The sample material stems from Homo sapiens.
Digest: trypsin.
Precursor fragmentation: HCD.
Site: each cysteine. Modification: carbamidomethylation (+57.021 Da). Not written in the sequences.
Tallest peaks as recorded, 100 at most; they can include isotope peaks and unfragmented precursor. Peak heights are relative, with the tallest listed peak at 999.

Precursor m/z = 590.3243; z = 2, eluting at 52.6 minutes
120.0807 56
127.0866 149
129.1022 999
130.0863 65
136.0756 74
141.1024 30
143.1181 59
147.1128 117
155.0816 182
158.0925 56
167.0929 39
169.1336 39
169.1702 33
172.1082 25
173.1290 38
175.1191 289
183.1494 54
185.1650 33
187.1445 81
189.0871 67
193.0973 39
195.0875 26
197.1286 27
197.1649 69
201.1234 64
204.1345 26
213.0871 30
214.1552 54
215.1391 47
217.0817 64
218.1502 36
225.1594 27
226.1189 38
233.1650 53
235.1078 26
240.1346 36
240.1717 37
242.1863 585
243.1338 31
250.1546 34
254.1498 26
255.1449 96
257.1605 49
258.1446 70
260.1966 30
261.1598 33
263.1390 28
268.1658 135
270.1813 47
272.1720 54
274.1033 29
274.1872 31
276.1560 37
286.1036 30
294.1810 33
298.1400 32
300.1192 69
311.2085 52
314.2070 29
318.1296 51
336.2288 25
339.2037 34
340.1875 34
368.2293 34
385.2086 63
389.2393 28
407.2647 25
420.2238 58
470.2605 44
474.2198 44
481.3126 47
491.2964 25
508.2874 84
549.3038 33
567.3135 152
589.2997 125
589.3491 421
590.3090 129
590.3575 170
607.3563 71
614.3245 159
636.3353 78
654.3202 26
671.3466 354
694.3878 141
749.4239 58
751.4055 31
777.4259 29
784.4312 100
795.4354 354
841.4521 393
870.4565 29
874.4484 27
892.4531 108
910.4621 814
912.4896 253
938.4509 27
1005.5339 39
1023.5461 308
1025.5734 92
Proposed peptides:
#1 [Carbamyl]-ILDTSVAYVR | near certain
Chemical formula: C52H86N14O17 | Mass error: +3.8 ppm | Intensity explained: 46% | Bond coverage: 8 of 9 | Protein: Kinesin-like protein KIF1B (KIF1B, O60333) | Location: 1464-1473
Fragment ions: 129.10: a1, 136.08: immonium Y, 158.09: y1-NH3, 175.12: y1, 189.09: internal TS, 217.08: internal DT, 235.11: internal AY, 240.13: internal SVA-H2O, 242.19: a2, 257.16: y2-NH3, 258.14: internal SVA, 263.14: internal YV, 270.18: b2, 274.19: y2, 385.21: b3, 420.22: y3-NH3, 508.29: y4, 607.36: y5, 694.39: y6, 777.43: y7-H2O, 795.44: y7, 892.45: y8-H2O, 910.46: y8, 1005.53: b9, 1023.55: y9